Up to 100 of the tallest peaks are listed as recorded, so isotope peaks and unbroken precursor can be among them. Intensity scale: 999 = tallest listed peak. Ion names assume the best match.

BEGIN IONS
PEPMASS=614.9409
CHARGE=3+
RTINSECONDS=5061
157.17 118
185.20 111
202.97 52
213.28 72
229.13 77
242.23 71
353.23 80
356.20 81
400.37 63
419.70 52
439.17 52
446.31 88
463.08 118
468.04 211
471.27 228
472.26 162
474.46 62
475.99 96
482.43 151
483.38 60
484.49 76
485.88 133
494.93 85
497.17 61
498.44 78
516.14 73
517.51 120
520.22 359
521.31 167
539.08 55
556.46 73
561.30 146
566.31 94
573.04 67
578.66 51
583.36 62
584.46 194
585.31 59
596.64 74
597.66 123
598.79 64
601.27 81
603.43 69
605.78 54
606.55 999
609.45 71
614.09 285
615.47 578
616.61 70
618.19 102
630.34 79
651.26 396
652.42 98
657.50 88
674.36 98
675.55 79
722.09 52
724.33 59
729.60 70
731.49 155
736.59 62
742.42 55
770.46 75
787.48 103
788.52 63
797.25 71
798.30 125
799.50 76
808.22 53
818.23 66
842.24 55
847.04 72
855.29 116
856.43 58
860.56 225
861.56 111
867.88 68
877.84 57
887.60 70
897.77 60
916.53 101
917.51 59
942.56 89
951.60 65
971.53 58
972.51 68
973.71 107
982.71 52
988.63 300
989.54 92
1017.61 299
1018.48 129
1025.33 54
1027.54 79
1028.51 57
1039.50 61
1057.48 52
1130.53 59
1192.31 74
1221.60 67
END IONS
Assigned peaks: y4 = 463.08; y5 +G = 520.22; y6 +M = 651.26; y7 +F = 798.30; y8 +G = 855.29; y9 +S = 942.56; y12^2 +AWN = 657.50; b2 +AL = 185.20; b6 = 601.27; b7 +W = 787.48; b9 +NS = 988.63; b9^2 = 494.93; b9-H2O^2 = 485.88; a2 or y1-H2O = 157.17; y5 isotope = 521.31; y6 isotope = 652.42; b7 isotope = 788.52; y8 isotope = 856.43; b9 isotope = 989.54
Putative peptide: ALSEEAWNSGFMGNSSR (confidence 99%)
PTMs: none
Elemental formula: C77H115N23O28S
Monoisotopic mass: 1841.8003 Da
Matched intensity: 24%
Protein match: Isoform 3 of Ligand-dependent corepressor (LCOR, Q96JN0-3)
Residues: 346-362
Species: Homo sapiens
Residues the ladder does not order: A1-L2, S3-E5, N14-R17

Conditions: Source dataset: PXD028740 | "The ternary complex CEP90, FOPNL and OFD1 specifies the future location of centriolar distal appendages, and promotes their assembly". Organism of origin: Homo sapiens. Recorded for this sample: strain: HEK293 Flp-In T-REx; material: centrosome-nucleus complexes; extract: streptavidin pull-down (BioID). The proteins had been digested by trypsin. How were the spectra acquired? On Orbitrap Fusion, using CID. Fragment masses are of low resolution, good to about 0.5 m/z.